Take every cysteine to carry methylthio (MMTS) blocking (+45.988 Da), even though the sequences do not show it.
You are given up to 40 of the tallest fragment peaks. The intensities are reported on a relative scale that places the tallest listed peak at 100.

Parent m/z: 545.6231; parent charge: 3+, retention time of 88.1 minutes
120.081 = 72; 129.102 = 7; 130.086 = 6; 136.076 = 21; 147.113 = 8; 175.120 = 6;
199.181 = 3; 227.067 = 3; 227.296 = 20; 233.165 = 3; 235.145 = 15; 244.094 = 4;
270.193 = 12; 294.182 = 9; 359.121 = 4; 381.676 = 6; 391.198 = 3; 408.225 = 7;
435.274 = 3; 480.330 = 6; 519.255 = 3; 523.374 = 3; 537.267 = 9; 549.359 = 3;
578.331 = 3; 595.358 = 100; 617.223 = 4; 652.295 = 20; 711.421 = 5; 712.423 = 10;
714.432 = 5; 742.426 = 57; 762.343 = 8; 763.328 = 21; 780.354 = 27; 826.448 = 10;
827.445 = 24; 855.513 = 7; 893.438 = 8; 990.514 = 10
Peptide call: RIPLDFLQDENFK, confident, 99%
Mods: none
Formula: C75H115N19O22
Theoretical neutral mass: 1633.8464 Da
Matched intensity: 75%
Bonds covered: 10 of 12
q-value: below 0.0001
Order taken from the database: R1-I2, P3-L4
Peak annotations:
147.113 y1
294.182 y2
408.225 y3
537.267 y4
652.295 y5
780.354 y6
893.438 y7
270.193 b2
480.330 b4
595.358 b5
742.426 b6
855.513 b7
129.102 y1-H2O
130.086 y1-NH3
391.198 y3-NH3
519.255 y4-H2O
762.343 y6-H2O
763.328 y6-NH3
381.676 y6-H2O++
175.120 b3-H2O++
578.331 b5-NH3
714.432 a6
244.094 int. QD
359.121 int. DEN
120.081 immonium F

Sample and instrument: Organism(s): Arabidopsis thaliana. Sample conditions: strain: Col-0; material: seedlings, 7-day-old; extract: streptavidin pull-down of biotinylated proteins, on-bead trypsin digest. The digestion used trypsin. Instrument used: Orbitrap Exploris 480. Fragmentation used: HCD.